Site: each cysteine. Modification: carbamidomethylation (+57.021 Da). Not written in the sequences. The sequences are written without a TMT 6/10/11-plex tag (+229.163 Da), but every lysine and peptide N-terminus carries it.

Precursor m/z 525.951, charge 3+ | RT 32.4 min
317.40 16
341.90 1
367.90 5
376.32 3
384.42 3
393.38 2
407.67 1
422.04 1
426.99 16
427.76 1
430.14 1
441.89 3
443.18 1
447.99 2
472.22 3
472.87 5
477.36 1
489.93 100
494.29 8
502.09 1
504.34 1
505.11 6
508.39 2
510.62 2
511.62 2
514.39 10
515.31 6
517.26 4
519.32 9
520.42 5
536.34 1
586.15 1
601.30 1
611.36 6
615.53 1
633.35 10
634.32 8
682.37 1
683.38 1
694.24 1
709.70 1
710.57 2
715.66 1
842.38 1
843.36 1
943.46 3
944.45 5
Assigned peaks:
y_3++: 317.40
y_4++: 367.90
y_1+: 376.32
b_8++: 472.22
b_4+: 514.39
y_2-NH3+: 519.32
b_5+: 611.36
y_3+: 633.35
b_8+: 943.46
ID: GAGVPACTPCK
Reliability: almost certain, 99%
Alternative assignments: n/a
Modifications: only the fixed ones
Formula: C61[13C]8H116N16[15N]2O19S2
Calculated mass: 1574.8315 Da
Explained intensity: 24%
Observed mass: 1574.831 Da

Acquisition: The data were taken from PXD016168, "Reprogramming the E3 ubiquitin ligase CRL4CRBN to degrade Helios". Organism: Homo sapiens. Sample details: run type: fraction series; strain: Jurkat; material: cells; health: T-cell acute lymphoblastic leukemia cell line; time: 4 hours; tmt channels: vehicle (DMSO) x3, ALV1 1 µM, ALV2 1 µM; fraction: 5. The protease here was trypsin. Which instrument and fragmentation? Orbitrap Fusion Lumos and CID. MS2 resolution: low (0.5 m/z tolerance).